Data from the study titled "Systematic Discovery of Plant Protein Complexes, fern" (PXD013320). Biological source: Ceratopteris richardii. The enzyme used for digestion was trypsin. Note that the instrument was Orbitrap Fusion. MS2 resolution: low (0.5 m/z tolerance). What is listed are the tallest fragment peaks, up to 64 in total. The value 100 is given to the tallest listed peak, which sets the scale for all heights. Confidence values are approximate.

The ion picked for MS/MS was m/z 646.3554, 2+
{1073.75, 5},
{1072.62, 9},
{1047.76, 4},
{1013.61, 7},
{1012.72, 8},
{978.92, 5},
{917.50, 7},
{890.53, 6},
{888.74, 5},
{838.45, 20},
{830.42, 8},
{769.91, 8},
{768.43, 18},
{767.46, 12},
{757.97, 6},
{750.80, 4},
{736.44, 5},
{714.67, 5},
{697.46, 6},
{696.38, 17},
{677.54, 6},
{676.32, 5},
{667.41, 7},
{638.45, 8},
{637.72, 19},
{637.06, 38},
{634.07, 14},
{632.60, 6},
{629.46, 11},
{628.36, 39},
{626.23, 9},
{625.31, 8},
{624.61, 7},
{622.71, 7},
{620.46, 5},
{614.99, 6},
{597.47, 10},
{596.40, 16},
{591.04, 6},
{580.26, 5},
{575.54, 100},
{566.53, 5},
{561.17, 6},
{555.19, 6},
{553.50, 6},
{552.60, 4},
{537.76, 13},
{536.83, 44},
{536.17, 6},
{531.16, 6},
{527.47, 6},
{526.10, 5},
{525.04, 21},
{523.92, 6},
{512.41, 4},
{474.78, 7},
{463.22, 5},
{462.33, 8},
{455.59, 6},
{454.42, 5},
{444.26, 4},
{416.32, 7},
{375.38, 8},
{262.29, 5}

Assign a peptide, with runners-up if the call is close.
#1 AAPTLAAAYSISR (prob. 0.99)

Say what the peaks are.
262.29 (y2), 462.33 (y4), 625.31 (y5), 696.38 (y6), 767.46 (y7), 838.45 (y8), 575.54 (y11^2), 454.42 (b5), 596.40 (b7), 667.41 (b8), 830.42 (b9), 917.50 (b10), 444.26 (y4-H2O), 375.38 (y3 or y7-H2O^2), 637.06 (precursor-H2O^2), 697.46 (y6+i)

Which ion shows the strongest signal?
That peak, m/z 575.54, is y11^2: the last 11 residues (PTLAAAYSISR), charge 2+.

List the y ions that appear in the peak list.
y2, y4, y5, y6, y7, y8 and y11.

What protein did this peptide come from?
Uncharacterized protein ycf23 (KP509_18G071800, A0A8T2SRI4), residues 226 to 238.

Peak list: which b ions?
b5, b7, b8, b9 and b10.